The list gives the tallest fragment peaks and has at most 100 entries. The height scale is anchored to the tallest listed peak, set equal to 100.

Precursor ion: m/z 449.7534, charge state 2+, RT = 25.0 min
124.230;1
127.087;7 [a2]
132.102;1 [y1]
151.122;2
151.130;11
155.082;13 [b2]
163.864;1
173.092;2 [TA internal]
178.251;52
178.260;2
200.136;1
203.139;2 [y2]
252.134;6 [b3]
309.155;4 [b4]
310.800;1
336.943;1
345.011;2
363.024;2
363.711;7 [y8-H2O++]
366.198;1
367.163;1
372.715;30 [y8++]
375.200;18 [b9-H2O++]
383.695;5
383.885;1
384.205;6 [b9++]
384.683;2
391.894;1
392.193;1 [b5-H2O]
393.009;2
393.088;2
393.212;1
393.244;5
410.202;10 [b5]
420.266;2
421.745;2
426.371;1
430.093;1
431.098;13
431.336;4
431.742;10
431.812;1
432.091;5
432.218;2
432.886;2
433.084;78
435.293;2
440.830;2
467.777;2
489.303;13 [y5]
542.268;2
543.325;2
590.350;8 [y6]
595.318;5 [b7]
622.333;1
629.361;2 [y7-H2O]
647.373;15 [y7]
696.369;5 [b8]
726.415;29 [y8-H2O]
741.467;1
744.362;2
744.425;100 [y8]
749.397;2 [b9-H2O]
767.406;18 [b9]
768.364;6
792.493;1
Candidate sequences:
#1 GPPGTGKTAL (confident)
Source protein: RuvB-like 1 (RUVBL1, Q9Y265); Location: 70-79; Neutral mass: 897.492 Da; Order taken from the database: G1-P2, G6-K7

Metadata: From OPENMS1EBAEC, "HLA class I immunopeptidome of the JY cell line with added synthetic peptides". organism=Homo sapiens. Data were acquired on peptides that had not been treated with a protease. Tandem mass spectra were obtained by CID.